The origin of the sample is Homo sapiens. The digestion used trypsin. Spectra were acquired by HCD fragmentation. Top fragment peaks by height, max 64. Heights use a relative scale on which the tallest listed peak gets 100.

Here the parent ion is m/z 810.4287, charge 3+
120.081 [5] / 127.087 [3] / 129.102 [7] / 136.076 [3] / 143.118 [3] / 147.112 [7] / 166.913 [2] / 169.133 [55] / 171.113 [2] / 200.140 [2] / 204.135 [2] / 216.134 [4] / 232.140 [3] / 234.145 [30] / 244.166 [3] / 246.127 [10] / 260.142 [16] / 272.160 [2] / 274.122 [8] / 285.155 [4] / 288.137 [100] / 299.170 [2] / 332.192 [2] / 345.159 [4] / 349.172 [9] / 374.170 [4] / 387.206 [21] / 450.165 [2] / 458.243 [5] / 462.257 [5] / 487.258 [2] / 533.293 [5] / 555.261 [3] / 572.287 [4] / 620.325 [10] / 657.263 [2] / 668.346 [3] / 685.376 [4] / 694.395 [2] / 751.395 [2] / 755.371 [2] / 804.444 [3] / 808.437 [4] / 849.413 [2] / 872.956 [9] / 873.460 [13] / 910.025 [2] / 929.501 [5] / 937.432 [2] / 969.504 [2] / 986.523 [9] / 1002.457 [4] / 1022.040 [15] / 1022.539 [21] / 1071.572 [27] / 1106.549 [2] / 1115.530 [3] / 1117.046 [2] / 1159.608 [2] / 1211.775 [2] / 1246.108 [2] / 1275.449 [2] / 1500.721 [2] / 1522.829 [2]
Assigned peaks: 147.112 [y1] | 234.145 [y2] | 349.172 [y3] | 462.257 [y4] | 533.293 [y5] | 620.325 [y6] | 804.444 [y8] | 808.437 [y15^2] | 872.956 [y16^2] | 929.501 [y17^2] | 986.523 [y18^2] | 1022.040 [y19^2] | 1071.572 [y20^2] | 288.137 [b2] | 387.206 [b3] | 458.243 [b4] | 572.287 [b5] | 685.376 [b6] | 216.134 [y2-H2O] | 555.261 [b5-NH3] | 668.346 [b6-NH3] | 129.102 [a1] | 260.142 [a2] | 143.118 [VA-CO internal] | 171.113 [VA internal] | 272.160 [ALS internal] | 285.155 [VAN internal] | 299.170 [ANI internal] | 873.460 [y16^2 13C] | 1022.539 [y19^2 13C]
Sequence: (+43.01)-IMVANIEEVLQRGEALSALDSK - very high
PTMs: carbamylation on the N-terminus | Formula: C103H177N29O36S | Precursor error: +0.5 ppm | Matched intensity: 71% | Bond coverage: 13 of 21 | Protein: Vesicle-trafficking protein SEC22b (SEC22B, O75396) | Residues: 148-169 | Stretches of unproven order: I1-M2, E8-E14, A15-L16